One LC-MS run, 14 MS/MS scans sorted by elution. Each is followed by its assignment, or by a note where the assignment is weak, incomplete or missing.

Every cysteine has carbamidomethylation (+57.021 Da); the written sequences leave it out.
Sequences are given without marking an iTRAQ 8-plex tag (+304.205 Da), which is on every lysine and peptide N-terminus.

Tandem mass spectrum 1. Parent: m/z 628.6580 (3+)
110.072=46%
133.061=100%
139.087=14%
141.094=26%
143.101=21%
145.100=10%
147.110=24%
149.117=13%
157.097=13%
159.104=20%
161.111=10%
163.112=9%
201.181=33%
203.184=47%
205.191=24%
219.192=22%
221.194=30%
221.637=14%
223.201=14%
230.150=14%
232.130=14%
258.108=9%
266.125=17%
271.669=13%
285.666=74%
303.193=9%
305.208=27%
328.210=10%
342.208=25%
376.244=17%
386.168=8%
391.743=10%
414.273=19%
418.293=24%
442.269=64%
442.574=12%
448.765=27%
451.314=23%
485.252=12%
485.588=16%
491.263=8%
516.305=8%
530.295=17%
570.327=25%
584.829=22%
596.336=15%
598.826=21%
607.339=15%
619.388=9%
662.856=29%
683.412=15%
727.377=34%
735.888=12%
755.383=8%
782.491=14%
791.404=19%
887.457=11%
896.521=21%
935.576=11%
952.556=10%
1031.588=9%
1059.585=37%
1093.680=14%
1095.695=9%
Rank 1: HQLVNYHQEQAVN
Posterior probability: 0.99
Alternatives: none close
Modifications: only the fixed ones | Precursor error: -3.8 ppm | Share of listed intensity explained: 50% | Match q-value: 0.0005 | Measured neutral mass: 1882.952 Da
Peak annotations: 110.072 imm. H, 133.061 y1, 221.637 b1^2, 232.130 y2, 258.108 internal QE, 266.125 internal HQ, 285.666 b2^2, 342.208 b3^2, 386.168 internal QEQ, 391.743 b4^2, 414.273 a1, 442.269 b1, 448.765 b5^2, 530.295 b6^2, 570.327 b2, 598.826 b7^2, 662.856 b8^2, 683.412 b3, 727.377 b9^2, 782.491 b4, 791.404 b10^2, 896.521 b5, 1031.588 a6, 1059.585 b6

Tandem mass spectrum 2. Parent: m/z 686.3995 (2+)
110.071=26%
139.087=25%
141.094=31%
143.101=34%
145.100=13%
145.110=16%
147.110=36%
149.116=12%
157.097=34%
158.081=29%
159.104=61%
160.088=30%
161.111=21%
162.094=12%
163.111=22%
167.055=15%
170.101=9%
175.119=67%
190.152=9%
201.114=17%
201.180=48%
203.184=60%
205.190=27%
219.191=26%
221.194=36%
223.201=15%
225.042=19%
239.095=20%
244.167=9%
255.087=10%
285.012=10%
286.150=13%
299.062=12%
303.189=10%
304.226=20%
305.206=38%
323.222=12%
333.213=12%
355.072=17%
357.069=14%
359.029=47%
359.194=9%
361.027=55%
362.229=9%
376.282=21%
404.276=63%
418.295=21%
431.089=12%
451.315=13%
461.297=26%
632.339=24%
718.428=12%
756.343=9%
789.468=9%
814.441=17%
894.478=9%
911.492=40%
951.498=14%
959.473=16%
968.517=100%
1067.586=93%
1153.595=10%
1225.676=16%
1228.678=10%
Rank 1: VGPPAETIQR
Posterior probability: 0.99
Alternatives: none close
Modifications: only the fixed ones | Precursor error: +1.4 ppm | Share of listed intensity explained: 24% | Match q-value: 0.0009 | Measured neutral mass: 1370.784 Da
Peak annotations: 175.119 y1, 286.150 y2-NH3, 359.194 y6^2, 376.282 a1, 404.276 b1, 461.297 b2, 814.441 y7, 894.478 y8-NH3, 911.492 y8, 951.498 y9-NH3, 968.517 y9

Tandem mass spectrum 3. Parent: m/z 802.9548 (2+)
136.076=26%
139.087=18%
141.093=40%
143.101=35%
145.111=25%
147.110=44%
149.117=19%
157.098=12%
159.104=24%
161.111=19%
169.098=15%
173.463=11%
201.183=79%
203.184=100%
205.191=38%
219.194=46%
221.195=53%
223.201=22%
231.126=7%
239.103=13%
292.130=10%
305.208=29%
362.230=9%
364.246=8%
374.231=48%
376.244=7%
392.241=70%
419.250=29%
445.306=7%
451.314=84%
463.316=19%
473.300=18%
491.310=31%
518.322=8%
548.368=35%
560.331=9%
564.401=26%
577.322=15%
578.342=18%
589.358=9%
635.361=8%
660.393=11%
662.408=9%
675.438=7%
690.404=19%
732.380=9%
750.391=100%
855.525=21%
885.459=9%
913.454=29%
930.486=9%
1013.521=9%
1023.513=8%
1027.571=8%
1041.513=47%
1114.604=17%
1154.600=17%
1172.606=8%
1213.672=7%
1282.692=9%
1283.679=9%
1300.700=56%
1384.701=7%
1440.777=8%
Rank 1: SVSGDYQLK
Posterior probability: 0.99
Alternatives: none close
Modifications: only the fixed ones | Precursor error: -5.0 ppm | Share of listed intensity explained: 38% | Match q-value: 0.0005 | Measured neutral mass: 1603.895 Da
Peak annotations: 136.076 imm. Y, 364.246 a1, 392.241 b1, 451.314 y1, 463.316 a2, 473.300 b2-H2O, 491.310 b2, 560.331 b3-H2O, 564.401 y2, 578.342 b3, 635.361 b4, 675.438 y3-NH3, 732.380 b5-H2O, 750.391 b5, 855.525 y4, 885.459 a6, 913.454 b6, 1013.521 a7, 1023.513 b7-H2O, 1027.571 y6, 1041.513 b7, 1114.604 y7, 1154.600 b8, 1213.672 y8

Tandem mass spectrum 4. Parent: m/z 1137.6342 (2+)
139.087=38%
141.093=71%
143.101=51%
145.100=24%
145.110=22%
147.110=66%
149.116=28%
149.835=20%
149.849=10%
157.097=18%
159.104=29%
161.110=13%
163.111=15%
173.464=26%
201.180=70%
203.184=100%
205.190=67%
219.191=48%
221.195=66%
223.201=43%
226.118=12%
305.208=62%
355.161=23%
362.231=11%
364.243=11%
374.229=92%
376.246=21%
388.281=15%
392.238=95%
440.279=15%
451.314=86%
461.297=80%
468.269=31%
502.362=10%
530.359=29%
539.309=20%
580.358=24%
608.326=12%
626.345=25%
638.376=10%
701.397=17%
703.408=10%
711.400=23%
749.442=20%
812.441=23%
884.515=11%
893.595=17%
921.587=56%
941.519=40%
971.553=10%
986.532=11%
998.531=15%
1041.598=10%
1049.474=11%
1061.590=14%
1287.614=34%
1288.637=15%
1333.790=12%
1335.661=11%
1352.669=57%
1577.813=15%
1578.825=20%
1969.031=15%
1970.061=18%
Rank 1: SPKPQEWTMEK with an M+1 precursor
Posterior probability: 0.99
Alternatives: none close
Modifications: only the fixed ones | Share of listed intensity explained: 32% | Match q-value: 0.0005 | Measured neutral mass: 2273.254 Da (M+1 peak)
Peak annotations: 305.208 whole tag, 355.161 internal PQE, 364.243 a1, 392.238 b1, 451.314 y1, 461.297 a2, 580.358 y2, 638.376 b6^2, 711.400 y3, 812.441 y4, 893.595 a3, 921.587 b3, 941.519 y10^2, 998.531 y5, 1335.661 y8-NH3, 1352.669 y8

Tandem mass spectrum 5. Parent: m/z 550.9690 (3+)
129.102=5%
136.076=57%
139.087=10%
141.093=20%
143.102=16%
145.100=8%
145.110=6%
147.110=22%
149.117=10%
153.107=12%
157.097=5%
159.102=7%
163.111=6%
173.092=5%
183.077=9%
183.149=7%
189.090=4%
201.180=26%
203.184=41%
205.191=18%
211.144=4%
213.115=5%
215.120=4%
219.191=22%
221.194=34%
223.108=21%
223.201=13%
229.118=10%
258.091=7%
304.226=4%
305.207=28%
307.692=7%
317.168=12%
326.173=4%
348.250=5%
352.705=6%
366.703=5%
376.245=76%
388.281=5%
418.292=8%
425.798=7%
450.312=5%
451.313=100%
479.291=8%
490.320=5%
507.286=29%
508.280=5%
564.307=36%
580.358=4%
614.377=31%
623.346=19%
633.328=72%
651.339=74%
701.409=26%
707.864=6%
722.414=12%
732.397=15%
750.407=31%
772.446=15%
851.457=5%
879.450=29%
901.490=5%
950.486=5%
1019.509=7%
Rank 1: AMGSVEASYK
Posterior probability: 0.99
Alternatives: none close
Modifications: only the fixed ones | Precursor error: -3.4 ppm | Share of listed intensity explained: 60% | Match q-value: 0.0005 | Protein: Multifunctional fusion protein (PKM, A0A8D0Y5R0) | Measured neutral mass: 1649.885 Da
Peak annotations: 136.076 imm. Y, 229.118 internal VE, 307.692 y2^2, 348.250 a1, 376.245 b1, 451.313 y1, 479.291 a2, 507.286 b2, 564.307 b3, 614.377 y2, 623.346 a4, 633.328 b4-H2O, 651.339 b4, 701.409 y3, 722.414 a5, 732.397 b5-H2O, 750.407 b5, 772.446 y4, 851.457 a6, 879.450 b6, 901.490 y5, 950.486 b7, 1019.509 b8-H2O

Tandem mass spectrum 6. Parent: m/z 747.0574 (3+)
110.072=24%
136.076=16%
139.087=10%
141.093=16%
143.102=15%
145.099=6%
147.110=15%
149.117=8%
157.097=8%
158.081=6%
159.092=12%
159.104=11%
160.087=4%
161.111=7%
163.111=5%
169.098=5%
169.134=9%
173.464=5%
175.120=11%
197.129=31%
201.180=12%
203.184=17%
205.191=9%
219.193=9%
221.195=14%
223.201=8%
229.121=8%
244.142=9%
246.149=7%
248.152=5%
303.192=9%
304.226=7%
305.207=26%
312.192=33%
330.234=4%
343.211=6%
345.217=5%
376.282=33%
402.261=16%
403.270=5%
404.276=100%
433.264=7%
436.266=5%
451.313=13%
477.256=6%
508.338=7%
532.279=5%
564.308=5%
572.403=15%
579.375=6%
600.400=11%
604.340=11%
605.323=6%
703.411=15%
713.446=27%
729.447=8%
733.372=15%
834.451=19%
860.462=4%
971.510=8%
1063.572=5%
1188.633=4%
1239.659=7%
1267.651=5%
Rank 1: RDTTTTTWHMVSATVAR with an M+1 precursor
Posterior probability: 0.90
Alternatives: none close
Modifications: only the fixed ones | Share of listed intensity explained: 16% | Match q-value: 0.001 | Measured neutral mass: 2238.150 Da (M+1 peak)
Peak annotations: 110.072 imm. H, 159.092 imm. W, 175.120 y1, 477.256 y9-H2O^2, 604.340 y6, 703.411 y7, 834.451 y8, 971.510 y9, 1063.572 b7-H2O, 1239.659 a8, 1267.651 b8

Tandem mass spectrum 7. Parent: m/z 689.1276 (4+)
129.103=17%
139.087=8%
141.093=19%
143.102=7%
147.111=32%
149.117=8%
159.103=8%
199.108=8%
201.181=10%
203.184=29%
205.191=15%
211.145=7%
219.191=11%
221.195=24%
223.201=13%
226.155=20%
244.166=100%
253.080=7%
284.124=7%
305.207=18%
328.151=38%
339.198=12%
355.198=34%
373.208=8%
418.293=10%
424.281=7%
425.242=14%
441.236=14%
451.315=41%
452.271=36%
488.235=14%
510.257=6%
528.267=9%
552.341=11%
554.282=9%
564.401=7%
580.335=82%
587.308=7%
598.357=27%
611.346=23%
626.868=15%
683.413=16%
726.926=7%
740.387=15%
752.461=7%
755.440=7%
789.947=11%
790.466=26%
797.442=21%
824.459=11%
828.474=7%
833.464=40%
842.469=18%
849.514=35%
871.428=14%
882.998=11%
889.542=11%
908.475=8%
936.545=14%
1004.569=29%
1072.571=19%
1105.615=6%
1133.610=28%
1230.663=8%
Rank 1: LKETN(+0.98)GLSGSSVVMECK with an M+1 precursor
Posterior probability: 0.75
Alternatives: none close
Measured neutral mass: 2752.481 Da (M+1 peak)
Peak annotations: 373.208 internal SSVV, 418.293 b1, 451.315 y1, 598.357 b5^2, 611.346 y2, 626.868 b6^2, 683.413 b7^2, 726.926 b8^2, 740.387 y3, 755.440 b9^2, 789.947 b10-H2O^2, 833.464 b11-H2O^2, 842.469 b11^2, 871.428 y4, 882.998 b12-H2O^2

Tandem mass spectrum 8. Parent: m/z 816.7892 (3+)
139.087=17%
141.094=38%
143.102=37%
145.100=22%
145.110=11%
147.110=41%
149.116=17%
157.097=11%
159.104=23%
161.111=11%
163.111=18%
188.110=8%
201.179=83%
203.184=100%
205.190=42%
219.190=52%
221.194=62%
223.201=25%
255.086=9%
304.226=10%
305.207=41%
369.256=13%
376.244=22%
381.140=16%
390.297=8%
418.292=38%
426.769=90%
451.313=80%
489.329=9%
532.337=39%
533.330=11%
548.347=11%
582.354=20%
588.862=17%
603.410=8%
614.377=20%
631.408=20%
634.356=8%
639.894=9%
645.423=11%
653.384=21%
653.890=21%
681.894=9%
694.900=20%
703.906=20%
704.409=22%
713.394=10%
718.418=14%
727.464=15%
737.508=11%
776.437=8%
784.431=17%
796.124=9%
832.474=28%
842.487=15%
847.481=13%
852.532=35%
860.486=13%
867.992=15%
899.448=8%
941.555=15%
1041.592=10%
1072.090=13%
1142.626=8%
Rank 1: LNVKNEELDAMMK with an M+1 precursor
Posterior probability: 0.99
Alternatives: none close
Modifications: only the fixed ones | Share of listed intensity explained: 23% | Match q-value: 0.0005 | Measured neutral mass: 2447.346 Da (M+1 peak)
Peak annotations: 390.297 a1, 418.292 b1, 451.313 y1, 532.337 b2, 582.354 y2, 603.410 a3, 614.377 b3-NH3, 631.408 b3, 653.890 b6^2, 713.394 y3, 718.418 b7^2, 784.431 y4, 832.474 b9^2, 867.992 b10^2, 899.448 y5

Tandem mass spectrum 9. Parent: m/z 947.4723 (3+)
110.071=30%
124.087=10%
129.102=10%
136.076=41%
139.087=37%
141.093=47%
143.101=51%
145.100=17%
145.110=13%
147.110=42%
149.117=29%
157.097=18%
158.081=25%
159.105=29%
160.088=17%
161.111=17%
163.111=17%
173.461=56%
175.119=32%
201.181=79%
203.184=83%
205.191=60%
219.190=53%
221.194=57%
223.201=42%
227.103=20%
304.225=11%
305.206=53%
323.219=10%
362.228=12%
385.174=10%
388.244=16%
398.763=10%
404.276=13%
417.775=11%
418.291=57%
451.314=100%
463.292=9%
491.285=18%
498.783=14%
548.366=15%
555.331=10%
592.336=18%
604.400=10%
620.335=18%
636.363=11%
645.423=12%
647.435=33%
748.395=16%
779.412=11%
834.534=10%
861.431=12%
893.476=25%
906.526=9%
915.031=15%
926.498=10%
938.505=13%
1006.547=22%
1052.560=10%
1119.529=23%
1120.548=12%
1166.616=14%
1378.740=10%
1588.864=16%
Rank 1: WEQGQADYMGADSFDNIKR with an M+1 precursor
Posterior probability: 0.65
Alternatives: none close
Measured neutral mass: 2839.395 Da (M+1 peak)
Peak annotations: 136.076 imm. Y, 175.119 y1, 417.775 y4^2, 463.292 a1, 491.285 b1, 592.336 y7^2, 620.335 b2, 748.395 b3, 779.412 y11^2, 834.534 y4, 1119.529 b7

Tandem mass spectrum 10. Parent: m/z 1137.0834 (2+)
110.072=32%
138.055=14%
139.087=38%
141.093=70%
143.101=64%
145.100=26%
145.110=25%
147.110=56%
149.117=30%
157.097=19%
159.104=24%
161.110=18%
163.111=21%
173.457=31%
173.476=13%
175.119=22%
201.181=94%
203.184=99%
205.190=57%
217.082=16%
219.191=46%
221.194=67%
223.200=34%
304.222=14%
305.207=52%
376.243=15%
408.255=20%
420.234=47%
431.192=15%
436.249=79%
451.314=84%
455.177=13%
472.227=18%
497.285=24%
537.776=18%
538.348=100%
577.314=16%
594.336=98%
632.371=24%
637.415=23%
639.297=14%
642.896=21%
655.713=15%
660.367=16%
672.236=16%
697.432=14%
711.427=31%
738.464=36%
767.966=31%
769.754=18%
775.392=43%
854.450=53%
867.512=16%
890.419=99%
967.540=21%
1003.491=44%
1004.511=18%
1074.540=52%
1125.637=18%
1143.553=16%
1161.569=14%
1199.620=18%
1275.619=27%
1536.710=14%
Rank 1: ME(-18.01)IDDLASNMETVSK
Posterior probability: 0.85
Alternatives: none close
Modifications: dehydration on E2 | Precursor error: -0.8 ppm | Share of listed intensity explained: 30% | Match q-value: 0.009 | Measured neutral mass: 2272.152 Da
Peak annotations: 408.255 a1, 436.249 b1, 451.314 y1, 455.177 internal E(-18.01)IDD, 538.348 y2, 632.371 a3, 637.415 y3, 660.367 b3, 738.464 y4, 775.392 b4, 867.512 y5, 890.419 b5, 1074.540 b7, 1143.553 b8-H2O, 1161.569 b8, 1199.620 y8, 1275.619 b9

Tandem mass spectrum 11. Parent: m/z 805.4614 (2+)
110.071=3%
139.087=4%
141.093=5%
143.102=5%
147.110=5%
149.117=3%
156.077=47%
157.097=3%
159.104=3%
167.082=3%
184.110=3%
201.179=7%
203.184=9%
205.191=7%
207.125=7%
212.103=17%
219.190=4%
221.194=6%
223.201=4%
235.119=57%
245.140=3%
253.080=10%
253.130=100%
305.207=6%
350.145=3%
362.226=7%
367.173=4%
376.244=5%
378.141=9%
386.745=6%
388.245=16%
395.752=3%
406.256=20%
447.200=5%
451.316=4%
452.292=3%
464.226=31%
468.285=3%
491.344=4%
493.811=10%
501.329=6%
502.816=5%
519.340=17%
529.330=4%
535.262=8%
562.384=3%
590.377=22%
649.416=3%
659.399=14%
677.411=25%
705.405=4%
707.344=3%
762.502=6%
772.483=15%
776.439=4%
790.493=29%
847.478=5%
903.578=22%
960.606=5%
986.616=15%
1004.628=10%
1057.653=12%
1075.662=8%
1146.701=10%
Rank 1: TIASLLTAAPNPH
Posterior probability: 0.99
Alternatives: none close
Modifications: only the fixed ones | Precursor error: -3.7 ppm | Share of listed intensity explained: 73% | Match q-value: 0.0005 | Measured neutral mass: 1608.908 Da
Peak annotations: 110.071 imm. H, 156.077 y1, 212.103 internal PN, 235.119 y2-H2O, 253.130 y2, 350.145 y3-NH3, 367.173 y3, 406.256 b1, 447.200 y4-NH3, 464.226 y4, 491.344 a2, 501.329 b2-H2O, 519.340 b2, 535.262 y5, 562.384 a3, 590.377 b3, 649.416 a4, 659.399 b4-H2O, 677.411 b4, 707.344 y7, 762.502 a5, 772.483 b5-H2O, 790.493 b5, 903.578 b6, 986.616 b7-H2O, 1004.628 b7, 1057.653 b8-H2O, 1075.662 b8, 1146.701 b9

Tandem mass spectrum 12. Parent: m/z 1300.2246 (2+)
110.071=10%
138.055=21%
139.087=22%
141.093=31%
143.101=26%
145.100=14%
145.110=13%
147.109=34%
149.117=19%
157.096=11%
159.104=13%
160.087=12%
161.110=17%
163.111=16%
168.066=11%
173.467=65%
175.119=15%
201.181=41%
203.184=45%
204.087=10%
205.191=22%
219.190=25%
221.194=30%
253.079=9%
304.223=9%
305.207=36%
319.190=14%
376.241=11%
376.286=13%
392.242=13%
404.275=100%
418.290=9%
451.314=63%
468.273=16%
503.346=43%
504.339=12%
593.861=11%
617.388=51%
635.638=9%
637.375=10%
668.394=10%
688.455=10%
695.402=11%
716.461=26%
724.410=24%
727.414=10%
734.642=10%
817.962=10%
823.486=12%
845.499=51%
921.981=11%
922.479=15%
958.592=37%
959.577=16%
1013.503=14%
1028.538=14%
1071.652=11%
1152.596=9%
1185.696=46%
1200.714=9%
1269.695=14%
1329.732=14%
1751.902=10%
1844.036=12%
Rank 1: VVNVEIIEEPVSYVSGEK with an M+1 precursor
Posterior probability: 0.99
Alternatives: none close
Modifications: only the fixed ones | Share of listed intensity explained: 35% | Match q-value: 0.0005 | Measured neutral mass: 2598.435 Da (M+1 peak)
Peak annotations: 376.286 a1, 404.275 b1, 451.314 y1, 503.346 b2, 617.388 b3, 637.375 y3, 716.461 b4, 724.410 y4, 823.486 y5, 845.499 b5, 958.592 b6, 1071.652 b7, 1200.714 b8, 1269.695 y9, 1329.732 b9

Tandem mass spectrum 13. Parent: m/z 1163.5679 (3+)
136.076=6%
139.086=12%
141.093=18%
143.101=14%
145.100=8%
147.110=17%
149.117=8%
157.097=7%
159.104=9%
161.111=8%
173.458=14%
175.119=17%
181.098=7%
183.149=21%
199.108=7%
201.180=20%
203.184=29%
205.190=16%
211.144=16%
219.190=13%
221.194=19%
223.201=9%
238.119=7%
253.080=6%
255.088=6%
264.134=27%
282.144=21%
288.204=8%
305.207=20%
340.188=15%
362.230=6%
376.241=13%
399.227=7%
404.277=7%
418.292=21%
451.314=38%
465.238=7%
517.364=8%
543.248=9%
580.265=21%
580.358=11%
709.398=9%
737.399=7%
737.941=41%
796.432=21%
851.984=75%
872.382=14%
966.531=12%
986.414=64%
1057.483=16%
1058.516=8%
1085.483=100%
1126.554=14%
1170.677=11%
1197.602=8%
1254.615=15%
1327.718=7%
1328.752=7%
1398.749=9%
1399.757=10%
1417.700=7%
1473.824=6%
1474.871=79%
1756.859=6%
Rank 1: CDYENVPTTVFTPLEYGACGLSEEK with an M+1 precursor
Posterior probability: 0.99
Alternatives: none close
Modifications: only the fixed ones | Share of listed intensity explained: 34% | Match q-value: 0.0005 | Measured neutral mass: 3487.682 Da (M+1 peak)
Peak annotations: 136.076 imm. Y, 451.314 y1, 465.238 b1, 580.265 b2, 580.358 y2, 709.398 y3, 796.432 y4, 872.382 b4, 966.531 y6, 986.414 b5, 1057.483 a6, 1085.483 b6, 1126.554 y7, 1197.602 y8, 1254.615 y9, 1417.700 y10, 1756.859 y13

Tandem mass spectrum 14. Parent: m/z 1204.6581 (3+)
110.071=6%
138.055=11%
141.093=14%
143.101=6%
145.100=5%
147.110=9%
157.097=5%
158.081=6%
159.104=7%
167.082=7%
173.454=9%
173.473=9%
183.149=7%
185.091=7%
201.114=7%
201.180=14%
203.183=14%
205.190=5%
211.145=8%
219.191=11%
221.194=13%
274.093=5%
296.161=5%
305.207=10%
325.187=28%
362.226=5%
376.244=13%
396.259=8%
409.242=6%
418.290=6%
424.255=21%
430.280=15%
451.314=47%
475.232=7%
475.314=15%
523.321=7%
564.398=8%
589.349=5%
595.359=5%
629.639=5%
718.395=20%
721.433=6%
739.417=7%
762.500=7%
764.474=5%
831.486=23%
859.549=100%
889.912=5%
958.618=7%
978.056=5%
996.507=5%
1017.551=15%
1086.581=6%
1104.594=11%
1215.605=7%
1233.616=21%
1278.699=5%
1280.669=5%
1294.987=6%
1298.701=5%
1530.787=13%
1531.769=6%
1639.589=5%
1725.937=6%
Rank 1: AVNEIGESEPSLPLNVVIQDDEVPPTIK with an M+1 precursor
Posterior probability: 0.85
Alternatives: AVNEIGESEPSLPLN(+0.98)VVIQDDEVPPTIK - 0.05
Modifications: only the fixed ones | Share of listed intensity explained: 59% | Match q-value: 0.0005 | Measured neutral mass: 3610.952 Da (M+1 peak)
Peak annotations (top candidate): 157.097 internal PS-CO, 167.082 internal PS-H2O, 185.091 internal PS, 325.187 internal PLN, 376.244 b1, 409.242 internal PPTI, 424.255 internal PLNV, 430.280 y5^2, 451.314 y1, 475.314 b2, 523.321 internal PLNVV, 564.398 y2, 589.349 b3, 718.395 b4, 762.500 y4, 831.486 b5, 859.549 y5, 958.618 y6, 1017.551 b7, 1086.581 b8-H2O, 1104.594 b8, 1215.605 b9-H2O, 1233.616 b9, 1530.787 b12

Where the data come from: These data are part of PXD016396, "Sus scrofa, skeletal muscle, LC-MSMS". Source species: Sus scrofa domesticus. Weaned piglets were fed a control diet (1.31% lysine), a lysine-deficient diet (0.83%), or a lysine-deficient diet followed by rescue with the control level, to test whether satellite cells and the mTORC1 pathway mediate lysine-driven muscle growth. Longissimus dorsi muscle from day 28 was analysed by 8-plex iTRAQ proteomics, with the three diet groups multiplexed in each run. Sample conditions: run type: fraction series; strain: Duroc x Landrace x Large White crossbred; material: longissimus dorsi skeletal muscle; multiplexed diets: control (1.31% lysine), lysine deficiency (0.83% lysine), lysine rescue, pooled reference; fraction: 12. The proteins underwent trypsin digestion. The fragmentation method was HCD, and the measurements were made on Orbitrap Fusion.